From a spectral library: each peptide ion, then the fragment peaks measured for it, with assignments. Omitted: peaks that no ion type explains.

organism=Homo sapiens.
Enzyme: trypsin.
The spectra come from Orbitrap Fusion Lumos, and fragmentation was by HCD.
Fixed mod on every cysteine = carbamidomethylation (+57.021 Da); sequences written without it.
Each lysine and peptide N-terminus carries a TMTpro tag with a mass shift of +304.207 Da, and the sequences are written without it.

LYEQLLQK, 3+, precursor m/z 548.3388
136.076|15.4 [imm. Y]
226.163|2.8 [y1²⁺]
240.098|8.7 [internal EQ-H2O]
242.150|5.1 [internal QL]
258.108|5.3 [internal EQ]
281.679|11.2 [y2-NH3²⁺]
290.193|3.0 [y2²⁺]
293.113|6.9 [internal YE]
305.214|11.9 [intact tag]
390.303|5.2 [a1]
418.299|51.3 [b1]
421.172|2.6 [internal YEQ]
451.320|66.0 [y1]
553.367|3.3 [a2]
561.368|10.1 [y2-H2O]
562.352|31.9 [y2-NH3]
579.378|70.8 [y2]
581.362|60.7 [b2]
682.410|5.2 [a3]
692.462|29.4 [y3]
710.404|51.8 [b3]
805.547|4.4 [y4]
810.468|11.8 [a4]
820.452|2.2 [b4-H2O]
838.463|100.0 [b4]
923.552|4.1 [a5]
934.523|2.7 [b5-NH3]
951.547|25.3 [b5]
1064.629|2.2 [b6]
1065.632|2.5 [b6+i]
Confidence: secure, 99%

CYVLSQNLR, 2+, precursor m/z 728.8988
158.092|15.0 [y1-NH3]
175.119|97.5 [y1]
271.176|16.7 [y2-NH3]
288.203|25.7 [y2]
305.215|30.5 [intact tag]
385.220|34.8 [y3-NH3]
402.246|14.7 [y3]
437.251|17.6 [a1]
443.224|13.0 [internal LSQN]
465.245|64.4 [b1]
530.305|18.4 [y4]
600.313|26.0 [a2]
617.336|39.0 [y5]
628.309|64.2 [b2]
699.381|21.7 [a3]
719.893|16.0 [prec-H2O²⁺]
829.489|38.6 [y7]
840.461|84.0 [b4]
909.483|12.1 [b5-H2O]
927.492|36.3 [b5]
992.551|100.0 [y8]
1037.541|13.3 [b6-H2O]
1055.549|26.8 [b6]
1169.592|28.3 [b7]
Confidence: secure, 99%

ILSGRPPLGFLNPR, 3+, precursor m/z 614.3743
120.081|5.8 [imm. F]
158.092|6.0 [y1-NH3]
175.119|11.3 [y1]
255.145|35.9 [y2-NH3]
272.172|21.1 [y2]
305.215|4.8 [intact tag]
369.188|11.3 [y3-NH3]
390.304|4.8 [a1]
416.272|48.3 [b5²⁺]
418.299|19.5 [b1]
456.286|9.1 [b6-NH3²⁺]
457.267|5.6 [y8²⁺]
505.793|25.8 [y9²⁺]
531.383|14.9 [b2]
598.379|9.8 [b9²⁺]
618.415|8.2 [b3]
671.912|13.9 [b10²⁺]
672.413|17.8 [b10²⁺+i]
703.389|21.4 [y6]
712.412|10.2 [y13²⁺]
712.913|13.8 [y13²⁺+i]
728.455|8.2 [b11²⁺]
728.956|11.6 [b11²⁺+i]
785.475|20.0 [b12²⁺]
785.977|32.4 [b12²⁺+i]
814.510|21.0 [b5-NH3]
816.472|9.7 [y7]
913.525|19.5 [y8]
993.552|7.7 [y9-NH3]
1010.577|100.0 [y9]
1206.672|4.7 [y11-NH3]
1293.704|10.9 [y12-NH3]
1294.708|11.1 [y12-NH3+i]
1406.788|12.2 [y13-NH3]
1407.791|14.0 [y13-NH3+i]
Confidence: secure, 99%

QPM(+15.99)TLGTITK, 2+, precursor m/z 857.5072
305.214|7.5 [intact tag]
346.143|2.6 [internal PM(+15.99)T]
405.278|17.3 [a1]
433.273|85.6 [b1]
451.320|14.3 [y1]
502.331|1.8 [a2]
552.368|21.6 [y2]
609.375|3.8 [y9-CH4SO²⁺]
613.363|2.7 [b3-CH4SO]
641.374|4.8 [y9²⁺]
665.453|9.3 [y3]
677.361|2.2 [b3]
714.411|3.6 [b4-CH4SO]
766.500|6.5 [y4]
778.410|3.4 [b4]
823.522|22.1 [y5]
825.509|100.0 [prec-CH4SO²⁺]
827.495|4.9 [b5-CH4SO]
848.502|2.5 [prec-H2O²⁺]
884.517|2.2 [b6-CH4SO]
891.494|5.6 [b5]
936.605|13.1 [y6]
948.517|1.8 [b6]
985.565|4.4 [b7-CH4SO]
1037.653|9.0 [y7]
1049.563|3.6 [b7]
1098.648|3.7 [b8-CH4SO]
1162.647|2.9 [b8]
1217.743|52.9 [y9-CH4SO]
1281.742|28.3 [y9]
Confidence: secure, 99%